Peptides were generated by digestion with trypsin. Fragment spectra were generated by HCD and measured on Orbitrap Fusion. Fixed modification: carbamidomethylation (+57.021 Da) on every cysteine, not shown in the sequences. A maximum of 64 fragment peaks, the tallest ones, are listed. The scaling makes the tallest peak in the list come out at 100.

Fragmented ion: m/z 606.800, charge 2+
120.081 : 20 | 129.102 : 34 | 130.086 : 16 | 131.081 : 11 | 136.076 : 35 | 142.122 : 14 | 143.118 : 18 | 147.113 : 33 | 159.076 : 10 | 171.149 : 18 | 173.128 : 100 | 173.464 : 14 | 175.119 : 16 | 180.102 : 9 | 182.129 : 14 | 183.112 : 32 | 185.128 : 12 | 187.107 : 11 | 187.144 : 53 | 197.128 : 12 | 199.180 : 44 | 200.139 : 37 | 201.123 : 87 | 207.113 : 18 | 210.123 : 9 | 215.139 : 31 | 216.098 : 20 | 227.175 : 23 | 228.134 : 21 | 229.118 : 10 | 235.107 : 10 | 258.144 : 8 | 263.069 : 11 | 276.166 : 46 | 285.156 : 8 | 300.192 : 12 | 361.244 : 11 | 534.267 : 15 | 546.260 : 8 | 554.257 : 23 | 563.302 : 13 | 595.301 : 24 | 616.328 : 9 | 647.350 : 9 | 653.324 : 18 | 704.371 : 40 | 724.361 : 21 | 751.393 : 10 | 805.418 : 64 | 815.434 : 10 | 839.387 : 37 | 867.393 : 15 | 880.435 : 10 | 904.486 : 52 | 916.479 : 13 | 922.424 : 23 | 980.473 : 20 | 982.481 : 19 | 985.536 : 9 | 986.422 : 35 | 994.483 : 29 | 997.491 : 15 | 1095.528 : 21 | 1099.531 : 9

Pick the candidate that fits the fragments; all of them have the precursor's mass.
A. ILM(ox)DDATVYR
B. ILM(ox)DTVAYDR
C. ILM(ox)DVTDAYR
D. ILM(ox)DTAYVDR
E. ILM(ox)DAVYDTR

The answer is E, ILM(ox)DAVYDTR. Matched b and y ion counts: 5 for A, 5 for B, 5 for C, 5 for D and 8 for E.

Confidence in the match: 0.99
Interpreted peaks:
m/z 175.119: y1
m/z 276.166: y2
m/z 554.257: y4
m/z 653.324: y5
m/z 724.361: y6
m/z 839.387: y7
m/z 986.422: y8
m/z 227.175: b2
m/z 922.424: y8-CH4SO
m/z 199.180: a2
m/z 136.076: imm(Y)